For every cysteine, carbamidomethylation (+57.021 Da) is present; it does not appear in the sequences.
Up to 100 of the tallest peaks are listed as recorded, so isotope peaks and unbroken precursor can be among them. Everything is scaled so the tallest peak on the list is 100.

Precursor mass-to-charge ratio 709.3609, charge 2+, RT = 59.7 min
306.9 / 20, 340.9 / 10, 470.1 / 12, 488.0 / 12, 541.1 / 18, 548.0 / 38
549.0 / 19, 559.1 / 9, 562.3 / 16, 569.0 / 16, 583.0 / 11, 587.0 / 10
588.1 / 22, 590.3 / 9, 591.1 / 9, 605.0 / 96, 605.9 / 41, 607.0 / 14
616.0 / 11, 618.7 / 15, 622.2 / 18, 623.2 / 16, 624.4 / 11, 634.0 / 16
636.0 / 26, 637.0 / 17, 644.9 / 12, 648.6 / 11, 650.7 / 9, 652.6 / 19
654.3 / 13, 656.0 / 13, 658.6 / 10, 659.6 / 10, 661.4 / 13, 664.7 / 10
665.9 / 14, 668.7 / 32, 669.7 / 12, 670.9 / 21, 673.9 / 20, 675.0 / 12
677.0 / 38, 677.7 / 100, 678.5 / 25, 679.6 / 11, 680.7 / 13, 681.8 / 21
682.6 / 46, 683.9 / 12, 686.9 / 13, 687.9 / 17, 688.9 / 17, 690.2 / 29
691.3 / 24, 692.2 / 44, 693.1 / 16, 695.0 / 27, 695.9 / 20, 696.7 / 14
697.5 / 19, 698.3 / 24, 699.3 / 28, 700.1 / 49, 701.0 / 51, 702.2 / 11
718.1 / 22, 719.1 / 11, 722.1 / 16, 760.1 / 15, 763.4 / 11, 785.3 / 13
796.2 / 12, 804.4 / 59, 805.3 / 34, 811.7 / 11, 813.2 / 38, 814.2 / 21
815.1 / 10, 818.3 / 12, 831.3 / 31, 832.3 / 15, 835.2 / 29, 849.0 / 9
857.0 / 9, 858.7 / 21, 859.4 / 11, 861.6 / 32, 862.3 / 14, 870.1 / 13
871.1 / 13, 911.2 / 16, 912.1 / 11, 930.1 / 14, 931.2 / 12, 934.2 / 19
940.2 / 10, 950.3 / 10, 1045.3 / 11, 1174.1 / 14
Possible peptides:
1. FPGADVLLGPEM(ox)R | confident, 99%
Mods: oxidation on M12; Explained intensity: 20%; Cleavages seen: 6 of 12; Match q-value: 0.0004; Residues whose order the peaks leave open: F1-A4, P10-R13
Annotation: 470.1 b5-H2O, 488.0 b5, 548.0 y4, 549.0 y4 isotope, 569.0 b6-H2O, 587.0 b6 or y5-H2O, 605.0 y5, 605.9 y5 isotope, 718.1 y6, 719.1 y6 isotope, 813.2 b8, 814.2 b8 isotope, 831.3 y7, 832.3 y7 isotope, 870.1 b9, 1045.3 y9

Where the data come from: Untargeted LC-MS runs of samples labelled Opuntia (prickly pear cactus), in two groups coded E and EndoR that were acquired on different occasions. Proteolysis was carried out with trypsin. Tandem mass spectra were obtained by CID. Fragment m/z values are accurate only to about 0.5.